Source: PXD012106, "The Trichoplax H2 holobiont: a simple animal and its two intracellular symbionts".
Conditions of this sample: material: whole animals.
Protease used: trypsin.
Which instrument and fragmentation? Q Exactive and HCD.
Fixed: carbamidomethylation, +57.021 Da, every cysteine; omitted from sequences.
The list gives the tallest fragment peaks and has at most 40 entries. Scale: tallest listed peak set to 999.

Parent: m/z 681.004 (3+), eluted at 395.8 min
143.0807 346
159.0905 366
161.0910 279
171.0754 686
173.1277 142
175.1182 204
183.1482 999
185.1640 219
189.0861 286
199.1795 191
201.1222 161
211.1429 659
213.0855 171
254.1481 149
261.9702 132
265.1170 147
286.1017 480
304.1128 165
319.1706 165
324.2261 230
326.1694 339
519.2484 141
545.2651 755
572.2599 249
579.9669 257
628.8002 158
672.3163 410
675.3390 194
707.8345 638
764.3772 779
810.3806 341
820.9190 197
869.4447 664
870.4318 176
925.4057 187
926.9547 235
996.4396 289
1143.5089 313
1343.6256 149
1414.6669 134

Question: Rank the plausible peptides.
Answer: STDPIIASLFADHQPEGSR (0.99)

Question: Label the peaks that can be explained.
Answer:
m/z 161.09: a2
m/z 171.08: b2-H2O
m/z 173.13: int SL-CO
m/z 175.12: y1
m/z 183.15: int PI-CO
m/z 189.09: b2
m/z 201.12: int SL
m/z 211.14: int PI
m/z 213.09: int DP
m/z 286.10: b3-H2O
m/z 304.11: b3
m/z 319.17: y3
m/z 324.23: int PII
m/z 326.17: int DPI
m/z 545.27: y5
m/z 572.26: y10 2+
m/z 579.97: y16 3+
m/z 628.80: y11 2+
m/z 672.32: y12 2+
m/z 707.83: y13 2+
m/z 764.38: y14 2+
m/z 810.38: y7
m/z 820.92: y15 2+
m/z 869.44: y16 2+
m/z 925.41: y8
m/z 926.95: y17 2+
m/z 996.44: y9
m/z 1143.51: y10
m/z 1343.63: y12
m/z 1414.67: y13